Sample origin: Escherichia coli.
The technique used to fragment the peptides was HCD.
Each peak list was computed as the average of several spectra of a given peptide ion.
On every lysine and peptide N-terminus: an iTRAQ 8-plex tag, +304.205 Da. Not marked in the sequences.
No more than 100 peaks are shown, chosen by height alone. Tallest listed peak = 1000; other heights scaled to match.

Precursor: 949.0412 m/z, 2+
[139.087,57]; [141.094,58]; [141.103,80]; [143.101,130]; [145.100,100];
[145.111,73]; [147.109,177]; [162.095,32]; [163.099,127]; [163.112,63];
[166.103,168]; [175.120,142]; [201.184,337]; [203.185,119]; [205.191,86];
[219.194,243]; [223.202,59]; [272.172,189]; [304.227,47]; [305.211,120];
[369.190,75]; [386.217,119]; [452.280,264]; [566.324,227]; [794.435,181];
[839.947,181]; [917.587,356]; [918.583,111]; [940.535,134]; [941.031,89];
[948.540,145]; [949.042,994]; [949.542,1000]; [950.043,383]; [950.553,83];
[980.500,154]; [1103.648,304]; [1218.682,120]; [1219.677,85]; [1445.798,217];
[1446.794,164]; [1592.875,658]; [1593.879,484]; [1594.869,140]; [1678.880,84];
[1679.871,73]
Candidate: FNIDADKVNPR
Estimated confidence: almost certain
Mods: only the fixed ones; Elemental formula: C70[13C]14H137N23[15N]2O24; Calculated monoisotopic mass: 1896.0679 Da; Intensity explained: 60%; Protein match: Pyruvate dehydrogenase E1 component (aceE, P0AFG8); Residues: 875-885
Interpreted peaks: y1 175.120; y2 272.172; whole tag 305.211; y3-NH3 369.190; y3 386.217; b1 452.280; b2 566.324; b4 794.435; y5 917.587; y5 M+1 918.583; prec-NH3++ 940.535; prec-NH3++ M+1 941.031; prec++ 949.042; prec++ M+1 949.542; prec++ M+2 950.043; prec++ M+3 950.553; b6 980.500; y7 1103.648; y8 1218.682; y8 M+1 1219.677; y10 1445.798; y10 M+1 1446.794